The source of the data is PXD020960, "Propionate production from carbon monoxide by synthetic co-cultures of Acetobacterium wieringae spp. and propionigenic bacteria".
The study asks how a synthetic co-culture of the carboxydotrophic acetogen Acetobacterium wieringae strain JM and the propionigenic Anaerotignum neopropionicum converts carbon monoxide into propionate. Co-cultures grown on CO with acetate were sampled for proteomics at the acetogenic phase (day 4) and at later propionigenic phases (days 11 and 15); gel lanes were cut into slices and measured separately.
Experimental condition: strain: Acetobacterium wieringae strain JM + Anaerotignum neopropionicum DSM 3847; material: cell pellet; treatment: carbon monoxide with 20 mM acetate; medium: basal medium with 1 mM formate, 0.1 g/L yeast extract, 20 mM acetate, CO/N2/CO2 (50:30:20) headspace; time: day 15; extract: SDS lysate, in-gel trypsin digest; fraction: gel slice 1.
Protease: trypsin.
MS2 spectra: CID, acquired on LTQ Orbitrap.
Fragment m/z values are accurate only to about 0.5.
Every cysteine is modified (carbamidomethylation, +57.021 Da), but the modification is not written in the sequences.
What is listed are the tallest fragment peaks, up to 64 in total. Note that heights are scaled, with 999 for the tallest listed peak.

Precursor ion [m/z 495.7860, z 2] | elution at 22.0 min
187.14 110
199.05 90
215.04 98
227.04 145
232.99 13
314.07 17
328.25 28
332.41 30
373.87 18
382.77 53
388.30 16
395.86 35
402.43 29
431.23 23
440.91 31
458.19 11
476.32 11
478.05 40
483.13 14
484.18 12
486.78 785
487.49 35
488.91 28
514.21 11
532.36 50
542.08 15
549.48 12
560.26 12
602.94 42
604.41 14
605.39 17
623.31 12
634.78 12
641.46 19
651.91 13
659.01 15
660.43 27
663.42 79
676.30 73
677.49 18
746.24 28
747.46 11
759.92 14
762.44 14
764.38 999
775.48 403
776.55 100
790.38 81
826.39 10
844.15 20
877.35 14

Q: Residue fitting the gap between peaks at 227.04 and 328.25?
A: The observed gap, 101.21, agrees with the residue mass of threonine (T), 101.05.

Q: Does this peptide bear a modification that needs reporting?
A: No reportable modification.

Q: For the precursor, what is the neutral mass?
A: 989.557 Da, found by subtracting 1.00728 from the m/z and multiplying the difference by 2.

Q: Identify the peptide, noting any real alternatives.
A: IITMTVGQK
Chance of being right: 0.99
Runners-up: none close

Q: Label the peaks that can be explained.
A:
663.42	y6
764.38	y7
382.77	y7 2+
227.04	b2
328.25	b3
199.05	a2
486.78	precursor-H2O 2+

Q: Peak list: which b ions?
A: b2 and b3.